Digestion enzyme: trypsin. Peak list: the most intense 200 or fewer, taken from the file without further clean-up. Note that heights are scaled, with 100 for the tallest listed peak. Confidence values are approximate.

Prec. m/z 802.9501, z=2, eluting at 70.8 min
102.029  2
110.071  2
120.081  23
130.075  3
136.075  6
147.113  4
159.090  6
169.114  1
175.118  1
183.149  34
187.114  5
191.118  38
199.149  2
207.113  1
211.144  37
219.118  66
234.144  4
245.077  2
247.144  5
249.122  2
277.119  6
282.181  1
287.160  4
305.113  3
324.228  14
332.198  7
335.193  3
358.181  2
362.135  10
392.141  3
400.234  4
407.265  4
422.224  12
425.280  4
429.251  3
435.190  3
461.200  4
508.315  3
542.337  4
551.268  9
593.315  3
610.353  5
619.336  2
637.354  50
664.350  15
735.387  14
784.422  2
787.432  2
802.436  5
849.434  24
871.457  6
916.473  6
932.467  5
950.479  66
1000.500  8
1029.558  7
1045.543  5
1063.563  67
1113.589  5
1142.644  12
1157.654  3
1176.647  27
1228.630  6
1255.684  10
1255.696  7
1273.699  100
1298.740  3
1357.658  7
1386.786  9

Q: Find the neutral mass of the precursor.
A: Take the m/z, subtract 1.00728, multiply what remains by 2, and you get 1603.886 Da.

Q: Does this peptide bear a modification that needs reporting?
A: No modifications to list.

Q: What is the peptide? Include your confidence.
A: AFLPLLTNALESTSK - near certain, 99%

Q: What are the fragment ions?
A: 120.081 immonium F | 147.113 y1+ | 183.149 int. LP-CO | 191.118 a2+ | 211.144 int. LP | 234.144 y2+ | 324.228 int. LPL | 332.198 b3+ | 335.193 y3+ | 422.224 y4+ | 429.251 b4+ | 542.337 b5+ | 551.268 y5+ | 610.353 int. PLLTNA | 637.354 y12++ | 664.350 y6+ | 735.387 y7+ | 849.434 y8+ | 932.467 y9-H2O+ | 950.479 y9+ | 1045.543 y10-H2O+ | 1063.563 y10+ | 1176.647 y11+ | 1255.684 y12-H2O+ | 1273.699 y12+ | 1386.786 y13+
Probably mixed in: VFEDLESFETFIK [z=2] - 247.144 b2+ | 407.265 y3+ | 508.315 y4+ | 784.422 y6+ | 871.457 y7+ | 1000.500 y8+ | 1113.589 y9+ | 1357.658 y11+